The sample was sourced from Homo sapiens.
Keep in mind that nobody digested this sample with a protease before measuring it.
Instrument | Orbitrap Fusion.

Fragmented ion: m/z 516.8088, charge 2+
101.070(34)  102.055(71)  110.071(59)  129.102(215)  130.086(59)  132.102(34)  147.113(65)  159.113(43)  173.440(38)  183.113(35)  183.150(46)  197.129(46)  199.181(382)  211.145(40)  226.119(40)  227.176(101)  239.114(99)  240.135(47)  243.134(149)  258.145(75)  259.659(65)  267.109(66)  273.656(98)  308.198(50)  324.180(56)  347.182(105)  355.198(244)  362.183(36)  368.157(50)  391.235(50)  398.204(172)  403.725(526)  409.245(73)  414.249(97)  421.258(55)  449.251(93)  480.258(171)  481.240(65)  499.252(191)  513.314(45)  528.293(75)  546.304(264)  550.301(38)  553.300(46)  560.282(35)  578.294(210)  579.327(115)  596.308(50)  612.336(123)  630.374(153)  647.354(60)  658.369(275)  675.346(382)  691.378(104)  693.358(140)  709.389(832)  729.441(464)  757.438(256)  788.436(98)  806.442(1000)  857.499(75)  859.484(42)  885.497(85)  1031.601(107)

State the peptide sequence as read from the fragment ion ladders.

The precursor at m/z 516.8088 with charge 2+ has a neutral mass of 1031.603 Da.

In the y series, reading runs from the C-terminus and begins at water plus a proton (19.018):
y1 132.102: +113.084 = L/I
y3 398.204: +266.102 = maybe E + H; order not shown
y4 499.252: +101.048 = T
y5 612.336: +113.084 = L/I
y6 709.389: +97.053 = P
y7 806.442: +97.053 = P
From the last y ion to the intact peptide (MH+): 226.17 = perhaps L/I + L/I

Putting the steps together: (226.17 Da)PPLT(266.102 Da)L. This is not a full sequence. Mass does not tell L from I, so L stands for either.

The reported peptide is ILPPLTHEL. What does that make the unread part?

IL weighs 226.168, for the gap of 226.17.
HE weighs 266.102, for the gap of 266.102.
The peptide's calculated mass is 1031.602 Da.

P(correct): 0.99
Peak assignments: imm. E 102.055, imm. H 110.071, y1 132.102, int(LP-CO) 183.150, a2 199.181, int(LP) 211.145, b2 227.176, int(TH) 239.114, y2-H2O 243.134, int(HE) 267.109, int(LPP) 308.198, y6++ 355.198, int(THE) 368.157, y3 398.204, y7++ 403.725, int(PPLT) 409.245, int(PLTH) 449.251, y4-H2O 481.240, y4 499.252, int(PPLTH) 546.304, int(PLTHE) 578.294, y5 612.336, int(PPLTHE) 675.346, y6-H2O 691.378, y6 709.389, y7-H2O 788.436, y7 806.442